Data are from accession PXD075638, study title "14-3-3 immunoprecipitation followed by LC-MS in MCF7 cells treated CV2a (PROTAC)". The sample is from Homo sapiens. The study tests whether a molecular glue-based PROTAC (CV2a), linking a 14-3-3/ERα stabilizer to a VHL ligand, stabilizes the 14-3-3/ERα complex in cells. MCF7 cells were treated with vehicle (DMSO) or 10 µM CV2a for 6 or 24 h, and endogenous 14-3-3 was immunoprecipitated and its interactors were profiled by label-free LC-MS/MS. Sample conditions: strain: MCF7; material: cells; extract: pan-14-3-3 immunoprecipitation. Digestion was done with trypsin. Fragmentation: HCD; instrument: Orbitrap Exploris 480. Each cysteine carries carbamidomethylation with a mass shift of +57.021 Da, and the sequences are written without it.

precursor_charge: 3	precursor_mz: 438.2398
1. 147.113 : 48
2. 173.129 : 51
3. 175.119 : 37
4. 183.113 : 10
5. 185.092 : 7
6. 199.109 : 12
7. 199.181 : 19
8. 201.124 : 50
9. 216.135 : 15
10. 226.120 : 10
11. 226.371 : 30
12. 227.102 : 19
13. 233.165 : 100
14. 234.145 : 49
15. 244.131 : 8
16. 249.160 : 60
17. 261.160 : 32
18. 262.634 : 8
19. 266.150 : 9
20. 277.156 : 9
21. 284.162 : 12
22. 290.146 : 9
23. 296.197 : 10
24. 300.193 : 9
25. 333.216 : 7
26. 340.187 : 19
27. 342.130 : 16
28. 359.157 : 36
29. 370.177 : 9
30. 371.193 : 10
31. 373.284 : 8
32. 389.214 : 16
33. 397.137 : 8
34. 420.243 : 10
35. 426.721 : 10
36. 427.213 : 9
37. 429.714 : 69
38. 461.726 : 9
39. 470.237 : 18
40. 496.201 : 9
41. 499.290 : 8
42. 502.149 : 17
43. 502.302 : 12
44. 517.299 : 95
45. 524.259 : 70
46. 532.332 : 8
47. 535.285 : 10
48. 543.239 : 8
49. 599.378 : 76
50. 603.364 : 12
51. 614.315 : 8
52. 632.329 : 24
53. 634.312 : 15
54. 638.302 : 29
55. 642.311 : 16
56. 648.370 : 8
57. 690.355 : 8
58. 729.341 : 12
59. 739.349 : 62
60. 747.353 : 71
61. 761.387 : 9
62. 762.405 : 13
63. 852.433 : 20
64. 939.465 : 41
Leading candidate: FLISLTNPHDR (99%)
PTMs: none; Precursor error: +3.1 ppm; Matched intensity: 31%; Bonds covered: 9 of 10; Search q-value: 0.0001; Organism: Homo sapiens; Measured neutral mass: 1311.698 Da; Order taken from the database: P8-H9
Fragment assignments:
233.165,a2
524.259,y4
739.349,y6
939.465,y8
175.119,y1
261.160,b2
638.302,y5
852.433,y7
470.237,y8++
389.214,y10+++
426.721,y7++
370.177,y6++
461.726,y8-NH3++
290.146,y2
262.634,y4++